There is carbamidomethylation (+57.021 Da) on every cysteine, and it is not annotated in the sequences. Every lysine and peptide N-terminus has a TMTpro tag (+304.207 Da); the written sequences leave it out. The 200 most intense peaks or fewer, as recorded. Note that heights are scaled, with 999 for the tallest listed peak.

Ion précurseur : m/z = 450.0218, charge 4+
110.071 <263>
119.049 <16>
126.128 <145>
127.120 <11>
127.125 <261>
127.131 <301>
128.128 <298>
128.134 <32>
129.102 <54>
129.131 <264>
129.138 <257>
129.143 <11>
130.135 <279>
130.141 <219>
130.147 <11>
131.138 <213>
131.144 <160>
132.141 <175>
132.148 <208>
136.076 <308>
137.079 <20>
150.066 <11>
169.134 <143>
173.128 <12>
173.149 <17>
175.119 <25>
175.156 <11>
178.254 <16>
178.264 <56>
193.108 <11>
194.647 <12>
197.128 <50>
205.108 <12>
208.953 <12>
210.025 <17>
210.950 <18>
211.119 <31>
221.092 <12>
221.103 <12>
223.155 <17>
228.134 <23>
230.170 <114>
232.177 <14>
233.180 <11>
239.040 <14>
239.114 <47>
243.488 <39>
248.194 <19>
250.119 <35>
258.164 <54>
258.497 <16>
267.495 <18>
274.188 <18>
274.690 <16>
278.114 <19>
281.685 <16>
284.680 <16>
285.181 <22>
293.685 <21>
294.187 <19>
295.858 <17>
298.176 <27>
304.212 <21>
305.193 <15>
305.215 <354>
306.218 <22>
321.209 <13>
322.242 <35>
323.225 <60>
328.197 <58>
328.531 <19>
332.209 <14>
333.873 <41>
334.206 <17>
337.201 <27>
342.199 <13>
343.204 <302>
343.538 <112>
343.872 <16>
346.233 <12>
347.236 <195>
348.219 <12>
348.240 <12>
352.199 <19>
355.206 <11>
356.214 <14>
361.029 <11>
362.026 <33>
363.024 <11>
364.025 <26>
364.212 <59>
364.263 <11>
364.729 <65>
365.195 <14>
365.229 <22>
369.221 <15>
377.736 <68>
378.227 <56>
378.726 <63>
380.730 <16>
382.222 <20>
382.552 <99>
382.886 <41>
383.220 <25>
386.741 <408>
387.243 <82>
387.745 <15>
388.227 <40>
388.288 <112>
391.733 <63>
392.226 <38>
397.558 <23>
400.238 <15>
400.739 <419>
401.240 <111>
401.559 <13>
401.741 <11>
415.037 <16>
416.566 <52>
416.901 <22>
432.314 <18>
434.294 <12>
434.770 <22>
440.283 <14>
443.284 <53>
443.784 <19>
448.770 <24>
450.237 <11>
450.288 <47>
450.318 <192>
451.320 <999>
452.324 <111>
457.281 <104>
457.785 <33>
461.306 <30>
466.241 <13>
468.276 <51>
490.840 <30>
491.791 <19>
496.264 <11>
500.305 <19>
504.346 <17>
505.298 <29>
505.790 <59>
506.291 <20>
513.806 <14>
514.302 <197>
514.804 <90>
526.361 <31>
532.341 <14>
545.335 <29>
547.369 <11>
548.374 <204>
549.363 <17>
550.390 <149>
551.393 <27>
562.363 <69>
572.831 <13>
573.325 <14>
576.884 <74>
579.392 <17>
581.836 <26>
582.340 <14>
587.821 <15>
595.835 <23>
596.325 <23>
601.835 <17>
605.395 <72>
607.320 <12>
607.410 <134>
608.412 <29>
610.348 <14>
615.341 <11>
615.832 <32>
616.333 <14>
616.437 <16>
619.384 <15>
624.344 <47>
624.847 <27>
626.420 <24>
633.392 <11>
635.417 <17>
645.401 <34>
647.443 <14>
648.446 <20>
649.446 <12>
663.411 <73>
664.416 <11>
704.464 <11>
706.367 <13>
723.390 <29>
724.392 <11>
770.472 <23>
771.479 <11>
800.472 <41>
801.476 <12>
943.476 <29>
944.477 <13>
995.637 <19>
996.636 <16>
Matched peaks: y2 +VK (550.39), y3 +G (607.41), y3 2+ (304.21), y4 +Y (770.47), b2 +TR (562.36), b2 2+ (281.69), b3 +T (663.41), b3 2+ (332.21), b4 +H (800.47), b4 2+ (400.74), b4 3+ (267.50), b5 2+ +I (457.28), b5 3+ (305.19), b6 2+ +N (514.30), b6 3+ (343.20), b7 2+ +Y (595.84), b7 3+ (397.56), b8 2+ +G (624.34), b8 3+ (416.57), y1-NH3 (434.29), b2-NH3 (545.34), b3-H2O (645.40), b4-H2O 2+ (391.73), b4-NH3 2+ (392.23), b6-H2O 2+ (505.30), b6-NH3 2+ (505.79), b8-H2O 2+ (615.34), b8-NH3 2+ (615.83), a3 (635.42), internal-TH-CO (211.12), internal-YG (221.09), internal-TH-H2O (221.10), internal-IN (228.13), internal-TH (239.11), internal-NY-CO (250.12), internal-NY (278.11), internal-THI (352.20), internal-HIN (365.20), internal-THIN (466.24), imm(H) (110.07), imm(Y) (136.08), intact tag (305.22), reporter (126.13), reporter (127.12), reporter (127.13), reporter (127.13), reporter (128.13), reporter (128.13), reporter (129.13), reporter (129.14), reporter (129.14), reporter (130.14), reporter (130.14), reporter (130.15), reporter (131.14), reporter (131.14), reporter (132.14), reporter (132.15), imm(Y) M+1 (137.08), intact tag M+1 (306.22), b6 3+ M+1 (343.54), b6 3+ M+2 (343.87), b4 2+ M+1 (401.24), b4 2+ M+2 (401.74), b8 3+ M+1 (416.90), b5 2+ M+1 (457.79), b6-NH3 2+ M+1 (506.29), b6 2+ M+1 (514.80), y2 M+1 (551.39), y3 M+1 (608.41), b8-NH3 2+ M+1 (616.33), b8 2+ M+1 (624.85), b3 M+1 (664.42), y4 M+1 (771.48), b4 M+1 (801.48)
Proposed sequence: TRTHINYGVK [99%]
Modified residues: only the fixed ones
Molecular formula: C68[13C]14H135N19[15N]4O21
Theoretical neutral mass: 1796.0554 Da
Matched intensity: 55%
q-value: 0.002
Measured neutral mass: 1796.058 Da

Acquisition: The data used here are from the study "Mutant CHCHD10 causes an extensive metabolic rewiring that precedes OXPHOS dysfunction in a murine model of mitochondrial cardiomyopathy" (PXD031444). Sample from Mus musculus. Conditions of this sample: material: heart. The protease here was trypsin. These are HCD spectra acquired on Orbitrap Fusion Lumos.